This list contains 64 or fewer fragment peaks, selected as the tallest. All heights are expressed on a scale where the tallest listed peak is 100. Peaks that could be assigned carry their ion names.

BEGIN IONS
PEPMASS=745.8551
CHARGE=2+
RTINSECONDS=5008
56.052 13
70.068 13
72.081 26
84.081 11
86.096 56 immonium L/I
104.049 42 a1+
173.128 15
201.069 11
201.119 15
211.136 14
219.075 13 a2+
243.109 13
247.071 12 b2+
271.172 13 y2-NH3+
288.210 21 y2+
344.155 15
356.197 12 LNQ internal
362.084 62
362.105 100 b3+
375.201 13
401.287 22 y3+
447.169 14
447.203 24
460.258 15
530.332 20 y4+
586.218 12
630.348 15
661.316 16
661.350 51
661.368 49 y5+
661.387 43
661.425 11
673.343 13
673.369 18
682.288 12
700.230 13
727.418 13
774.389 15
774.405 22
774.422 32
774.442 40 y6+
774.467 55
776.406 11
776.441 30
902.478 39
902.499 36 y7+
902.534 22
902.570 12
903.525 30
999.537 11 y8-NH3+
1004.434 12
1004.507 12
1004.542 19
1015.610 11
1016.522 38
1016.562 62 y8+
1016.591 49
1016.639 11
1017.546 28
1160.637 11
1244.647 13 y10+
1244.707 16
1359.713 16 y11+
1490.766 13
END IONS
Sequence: MDDLNQIMEILR
Assignment confidence: confident
Mods: none; Monoisotopic mass: 1489.7269 Da; Mass error: -20.9 ppm; Bond coverage: 10 of 11; Protein's organism: Limosilactobacillus reuteri; Measured neutral mass: 1489.696 Da; Order not shown by the fragments: L11-R12

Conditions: Sample details: organism: Lactobacillus reuteri; strain: ATCC 23272; material: cell pellet; time: 60 h growth; medium: MRS broth, anaerobic. The peptides result from digestion with trypsin. Spectra from TripleTOF 5600.